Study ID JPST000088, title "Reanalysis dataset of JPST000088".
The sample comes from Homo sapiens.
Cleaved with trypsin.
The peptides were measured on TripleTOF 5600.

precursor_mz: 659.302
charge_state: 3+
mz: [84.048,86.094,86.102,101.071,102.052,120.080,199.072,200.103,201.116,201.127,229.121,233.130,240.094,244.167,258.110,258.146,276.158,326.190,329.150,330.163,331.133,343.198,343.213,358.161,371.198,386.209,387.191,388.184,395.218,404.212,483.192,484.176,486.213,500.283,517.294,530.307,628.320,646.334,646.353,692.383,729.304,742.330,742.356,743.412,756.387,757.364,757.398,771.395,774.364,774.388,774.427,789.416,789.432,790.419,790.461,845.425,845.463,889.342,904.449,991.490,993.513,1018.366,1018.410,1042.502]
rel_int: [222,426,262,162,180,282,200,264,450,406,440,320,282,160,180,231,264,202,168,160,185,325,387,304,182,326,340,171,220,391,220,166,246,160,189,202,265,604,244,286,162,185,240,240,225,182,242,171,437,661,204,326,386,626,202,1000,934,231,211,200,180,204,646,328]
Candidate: DLEQQDC(cam)EIAQEIQEK
Est. probability: 99%
PTMs: carbamidomethylation on C7; Calculated mass: 1974.8841 Da; Bonds covered: 12 of 15; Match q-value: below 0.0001; Protein match: Coiled-coil domain-containing protein 50 (CCDC50, Q8IVM0); Location: 79-94; Observed mass: 1974.884 Da; Stretches of unproven order: D1-L2, Q5-D6, E15-K16
Marked peaks: 86.094 = imm. L/I | 101.071 = imm. Q | 201.127 = a2 | 229.121 = b2 | 258.146 = y2-H2O | 276.158 = y2 | 330.163 = a3 | 358.161 = b3 | 386.209 = y3-H2O | 387.191 = y3-NH3 | 404.212 = y3 | 486.213 = b4 | 517.294 = y4 | 628.320 = y5-H2O | 646.334 = y5 | 729.304 = b6 | 756.387 = y6-H2O | 757.364 = y6-NH3 | 774.388 = y6 | 845.425 = y7 | 889.342 = b7 | 1018.366 = b8